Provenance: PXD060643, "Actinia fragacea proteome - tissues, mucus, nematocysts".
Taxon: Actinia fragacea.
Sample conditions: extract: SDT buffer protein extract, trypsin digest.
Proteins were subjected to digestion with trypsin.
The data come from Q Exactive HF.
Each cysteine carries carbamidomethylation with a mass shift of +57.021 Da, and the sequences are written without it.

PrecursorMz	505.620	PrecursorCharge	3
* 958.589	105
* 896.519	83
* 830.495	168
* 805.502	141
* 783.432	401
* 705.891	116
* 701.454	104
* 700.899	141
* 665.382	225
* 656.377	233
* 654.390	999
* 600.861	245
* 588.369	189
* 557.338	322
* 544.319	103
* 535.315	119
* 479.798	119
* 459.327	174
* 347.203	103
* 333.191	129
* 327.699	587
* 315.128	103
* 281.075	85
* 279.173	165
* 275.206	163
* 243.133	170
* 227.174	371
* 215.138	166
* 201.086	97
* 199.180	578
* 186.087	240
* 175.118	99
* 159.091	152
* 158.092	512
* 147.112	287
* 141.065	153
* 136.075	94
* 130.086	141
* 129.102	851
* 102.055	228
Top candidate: NAELEKELEALKK (very high, 99%)
Modified residues: none
Matched intensity: 47%
Source protein: GRIP and coiled-coil domain-containing protein 2-like (LOC116301995, A0A6P8IJG5)
Measured neutral mass: 1513.838 Da
Stretches of unproven order: A10-L11
Peak annotations: Imm-E (102.055); y1-H2O+ (129.102); y1-NH3+ (130.086); y1+ (147.112); a2+ (158.092); b2+ (186.087); y2+ (275.206); b3+ (315.128); y4+ (459.327); y8++ (479.798); y9-H2O++ (535.315); y9++ (544.319); y5+ (588.369); y10++ (600.861); y11-H2O++ (656.377); y11++ (665.382); y12++ (700.899); y6+ (701.454); y7+ (830.495); y8+ (958.589)